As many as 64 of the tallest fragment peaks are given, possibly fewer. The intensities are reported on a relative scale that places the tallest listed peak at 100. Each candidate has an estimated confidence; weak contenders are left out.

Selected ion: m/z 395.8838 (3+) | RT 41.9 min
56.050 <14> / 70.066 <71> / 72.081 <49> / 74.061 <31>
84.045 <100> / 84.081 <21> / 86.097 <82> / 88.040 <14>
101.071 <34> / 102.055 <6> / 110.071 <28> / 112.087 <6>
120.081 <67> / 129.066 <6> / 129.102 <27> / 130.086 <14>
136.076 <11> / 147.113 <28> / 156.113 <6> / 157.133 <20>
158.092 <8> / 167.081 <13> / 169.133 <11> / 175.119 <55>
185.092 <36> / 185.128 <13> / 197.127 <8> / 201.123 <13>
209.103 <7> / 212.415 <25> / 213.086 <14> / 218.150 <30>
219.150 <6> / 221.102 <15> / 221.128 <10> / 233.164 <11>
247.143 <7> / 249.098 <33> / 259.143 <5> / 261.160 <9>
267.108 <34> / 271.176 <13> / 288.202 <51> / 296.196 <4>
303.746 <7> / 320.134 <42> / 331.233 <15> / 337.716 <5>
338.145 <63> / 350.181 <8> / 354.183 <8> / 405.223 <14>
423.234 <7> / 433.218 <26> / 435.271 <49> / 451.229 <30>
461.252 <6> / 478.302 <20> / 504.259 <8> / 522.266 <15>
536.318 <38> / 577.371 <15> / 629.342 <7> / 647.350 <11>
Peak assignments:
175.119	y1
288.202	y2
435.271	y3
536.318	y4
267.108	b2
338.145	b3
451.229	b4
522.266	b5
158.092	y1-NH3
271.176	y2-NH3
647.350	y5-NH3
249.098	b2-H2O
320.134	b3-H2O
433.218	b4-H2O
504.259	b5-H2O
102.055	a1
423.234	a4
157.133	internal AL-CO
185.128	internal AL
209.103	internal HA
233.164	internal FL-CO
261.160	internal FL
74.061	imm. T
84.045	imm. E-H2O
86.097	imm. L/I
101.071	imm. Q
110.071	imm. H
112.087	imm. R-NH3
120.081	imm. F
Possible identities:
  EHALAQTFLR [0.99]
Elemental formula: C53H84N16O15; Error: -0.5 ppm; Share of listed intensity explained: 61%; Cleavages seen: 8 of 9; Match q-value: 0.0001; Source protein: Phosphoribosylamine--glycine ligase (purD, A0A3F3H1I1); Protein positions: 13-22; Taxon: Fructobacillus tropaeoli

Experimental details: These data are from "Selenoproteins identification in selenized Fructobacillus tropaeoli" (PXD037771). Source organism: Fructobacillus tropaeoli. The sample: strain: CRL 2034; material: cell-free extract; medium: MRSf; time: 24 h growth; extract: size-exclusion chromatography selenium peak fraction, trypsin digest. Digestion was done with trypsin. Peptides were fragmented with HCD and the spectra were recorded on Q Exactive HF.